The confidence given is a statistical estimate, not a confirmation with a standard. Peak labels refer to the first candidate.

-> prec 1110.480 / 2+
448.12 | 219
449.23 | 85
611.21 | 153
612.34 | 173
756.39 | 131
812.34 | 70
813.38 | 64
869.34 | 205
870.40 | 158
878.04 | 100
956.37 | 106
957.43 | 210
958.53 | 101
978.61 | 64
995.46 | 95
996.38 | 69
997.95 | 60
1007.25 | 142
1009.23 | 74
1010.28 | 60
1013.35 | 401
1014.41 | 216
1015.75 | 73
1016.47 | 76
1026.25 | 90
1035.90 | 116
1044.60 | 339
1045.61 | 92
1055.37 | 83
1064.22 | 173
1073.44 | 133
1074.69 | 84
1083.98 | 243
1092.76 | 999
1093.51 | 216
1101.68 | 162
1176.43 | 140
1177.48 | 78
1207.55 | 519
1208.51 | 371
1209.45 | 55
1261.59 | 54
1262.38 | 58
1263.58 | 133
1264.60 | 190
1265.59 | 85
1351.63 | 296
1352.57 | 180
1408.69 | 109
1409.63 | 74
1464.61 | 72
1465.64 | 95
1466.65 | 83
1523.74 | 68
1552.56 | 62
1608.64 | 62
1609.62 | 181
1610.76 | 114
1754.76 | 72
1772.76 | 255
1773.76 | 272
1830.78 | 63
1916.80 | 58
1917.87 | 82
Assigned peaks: 448.12: y7; 449.23: b2; 611.21: y8; 612.34: b3; 756.39: b5; 812.34: y11; 813.38: b6; 869.34: y12; 870.40: b7; 956.37: y13; 957.43: b8; 958.53: b8 13C; 995.46: y14-H2O; 996.38: y14-H2O 13C; 1013.35: y14; 1014.41: y14 13C; 1016.47: a9; 1044.60: b9; 1045.61: b9 13C; 1101.68: parent-H2O 2+; 1176.43: y15; 1177.48: y15 13C; 1207.55: b10; 1208.51: b10 13C; 1263.58: y16; 1264.60: b11; 1265.59: b11 13C; 1351.63: b12; 1352.57: b12 13C; 1408.69: b13; 1409.63: b13 13C; 1464.61: y19; 1465.64: b14; 1466.65: b14 13C; 1608.64: y21; 1609.62: b16; 1610.76: b16 13C; 1754.76: b17-H2O; 1772.76: b17; 1773.76: b17 13C; 1916.80: b19; 1917.87: b19 13C
Proposed sequence: (tmtpro)-GSYGSGGSSYGSGGGSYGSGGGGG
Match confidence: very high
Mods: a TMTpro tag on the N-terminus
Intensity explained: 68%
Backbone bonds with an ion: 15 of 23
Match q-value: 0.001
Source protein: Keratin, type II cytoskeletal 1 (KRT1, P04264)
Location: 550-573
Precursor neutral mass: 2218.945 Da

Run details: Sample: Homo sapiens. Sample conditions: strain: HEK293A; material: cells; extract: streptavidin pulldown of biotinylated proteins; multiplexed conditions: Galphaq(Q209L)-TurboID, Galphaq(wild type)-TurboID, TurboID-CaaX control. Cleaved with trypsin. Run on Orbitrap Fusion, fragmented with CID. Low-resolution MS/MS; allow 0.5 m/z on fragment masses.